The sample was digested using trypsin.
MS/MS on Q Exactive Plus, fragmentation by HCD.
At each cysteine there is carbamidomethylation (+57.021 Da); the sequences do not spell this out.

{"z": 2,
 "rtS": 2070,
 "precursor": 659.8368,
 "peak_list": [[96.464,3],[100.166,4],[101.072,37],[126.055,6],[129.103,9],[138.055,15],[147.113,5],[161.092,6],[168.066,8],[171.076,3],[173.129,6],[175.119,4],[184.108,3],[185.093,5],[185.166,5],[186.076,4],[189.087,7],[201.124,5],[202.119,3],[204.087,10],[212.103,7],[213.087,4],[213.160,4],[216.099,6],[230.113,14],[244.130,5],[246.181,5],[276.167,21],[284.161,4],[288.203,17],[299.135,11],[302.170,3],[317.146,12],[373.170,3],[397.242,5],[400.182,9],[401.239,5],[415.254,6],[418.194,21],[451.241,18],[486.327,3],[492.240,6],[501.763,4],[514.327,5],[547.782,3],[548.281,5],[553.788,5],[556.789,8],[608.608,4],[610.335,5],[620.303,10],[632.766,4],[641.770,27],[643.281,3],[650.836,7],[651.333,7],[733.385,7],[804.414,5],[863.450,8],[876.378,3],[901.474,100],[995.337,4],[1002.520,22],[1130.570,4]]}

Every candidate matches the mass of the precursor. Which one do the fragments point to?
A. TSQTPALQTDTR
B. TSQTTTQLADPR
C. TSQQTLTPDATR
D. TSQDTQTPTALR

A
The counts of b and y ions that match are 14 for A, 9 for B, 7 for C and 7 for D.

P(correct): 0.99
Ions assigned: 101.072: imm(Q), 161.092: a2, 171.076: b2-18, 175.119: y1, 189.087: b2, 202.119: internal QT-28, 212.103: internal QT-18, 216.099: internal SQ, 230.113: internal QT, 276.167: y2, 299.135: b3-18, 317.146: b3, 400.182: b4-18, 418.194: b4, 451.241: y8(2+), 492.240: y4, 501.763: y9(2+), 556.789: y10-18(2+), 620.303: y5, 650.836: parent-18(2+), 651.333: parent-18(2+)+i, 733.385: y6, 804.414: y7, 901.474: y8, 1002.520: y9, 1130.570: y10